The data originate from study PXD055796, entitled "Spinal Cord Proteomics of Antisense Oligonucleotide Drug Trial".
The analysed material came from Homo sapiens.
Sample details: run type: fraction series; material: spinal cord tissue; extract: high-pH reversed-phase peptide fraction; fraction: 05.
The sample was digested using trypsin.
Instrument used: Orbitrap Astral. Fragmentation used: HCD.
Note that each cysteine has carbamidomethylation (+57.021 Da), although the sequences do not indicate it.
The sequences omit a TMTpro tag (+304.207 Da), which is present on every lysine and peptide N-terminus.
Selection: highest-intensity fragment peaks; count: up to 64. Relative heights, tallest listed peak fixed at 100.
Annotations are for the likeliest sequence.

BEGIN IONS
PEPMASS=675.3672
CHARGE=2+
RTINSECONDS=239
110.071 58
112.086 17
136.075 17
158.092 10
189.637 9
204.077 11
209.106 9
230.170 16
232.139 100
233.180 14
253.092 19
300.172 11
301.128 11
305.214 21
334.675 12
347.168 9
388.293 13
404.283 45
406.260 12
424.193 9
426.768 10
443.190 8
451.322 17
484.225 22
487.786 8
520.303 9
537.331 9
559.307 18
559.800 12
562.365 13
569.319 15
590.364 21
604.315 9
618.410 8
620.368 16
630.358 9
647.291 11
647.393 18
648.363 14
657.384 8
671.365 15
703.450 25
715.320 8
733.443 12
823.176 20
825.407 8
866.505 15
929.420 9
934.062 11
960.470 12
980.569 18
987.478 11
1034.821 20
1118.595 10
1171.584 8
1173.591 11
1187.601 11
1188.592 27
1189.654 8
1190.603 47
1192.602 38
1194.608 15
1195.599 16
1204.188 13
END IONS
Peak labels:
232.139 y2
347.168 y3
484.225 y4
647.291 y5
404.283 b1
590.364 b2
703.450 b3
866.505 b4
1118.595 b6
559.800 b6^2+
158.092 y1-NH3
929.420 y7-NH3
562.365 a2
110.071 immonium H
112.086 immonium R-NH3
136.075 immonium Y
305.214 tag ion
Hits:
1. VWLYHDGR | 99%
Calculated monoisotopic mass: 1348.7213 Da
Cleavages seen: 6 of 7
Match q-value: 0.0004
From protein: Carnitine O-palmitoyltransferase 1, liver isoform (CPT1A, P50416)
Residues: 345-352